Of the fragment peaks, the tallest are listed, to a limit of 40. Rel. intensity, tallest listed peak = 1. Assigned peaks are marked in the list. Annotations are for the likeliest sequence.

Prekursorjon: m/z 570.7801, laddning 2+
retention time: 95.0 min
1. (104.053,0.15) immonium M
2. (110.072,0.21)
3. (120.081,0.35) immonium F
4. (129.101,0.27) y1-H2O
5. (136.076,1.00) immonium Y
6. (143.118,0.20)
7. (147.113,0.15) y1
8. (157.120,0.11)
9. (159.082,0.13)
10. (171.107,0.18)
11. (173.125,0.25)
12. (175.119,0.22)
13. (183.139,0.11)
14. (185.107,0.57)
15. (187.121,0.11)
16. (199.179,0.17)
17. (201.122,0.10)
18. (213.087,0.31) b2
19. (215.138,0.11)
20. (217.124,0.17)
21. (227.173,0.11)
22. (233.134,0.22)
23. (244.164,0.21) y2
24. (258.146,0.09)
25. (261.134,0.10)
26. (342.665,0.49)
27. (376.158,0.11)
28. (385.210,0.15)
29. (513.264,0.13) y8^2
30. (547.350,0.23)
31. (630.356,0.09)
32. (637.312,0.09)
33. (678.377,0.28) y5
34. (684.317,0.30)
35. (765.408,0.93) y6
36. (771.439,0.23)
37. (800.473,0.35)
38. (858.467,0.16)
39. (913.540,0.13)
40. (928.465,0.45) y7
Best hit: DPYSMFRPK
Match probability: 0.99
Error: +2.0 ppm; Share of listed intensity explained: 44%; Backbone bonds with an ion: 6 of 8; From protein: Cytochrome c oxidase subunit 5B, mitochondrial (COX5B, A0A8V0Z2Y8); Position in protein: 135-143; Specificity: one end was not made by the enzyme; Stretches of unproven order: M5-R7

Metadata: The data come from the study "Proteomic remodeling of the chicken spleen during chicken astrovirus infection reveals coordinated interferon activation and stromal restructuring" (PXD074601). Sampled organism(s): Gallus gallus. Recorded for this sample: strain: specific-pathogen-free White Leghorn; material: spleen; time: 4 days post-infection. Proteins were proteolysed with trypsin. The spectra were recorded on Q Exactive.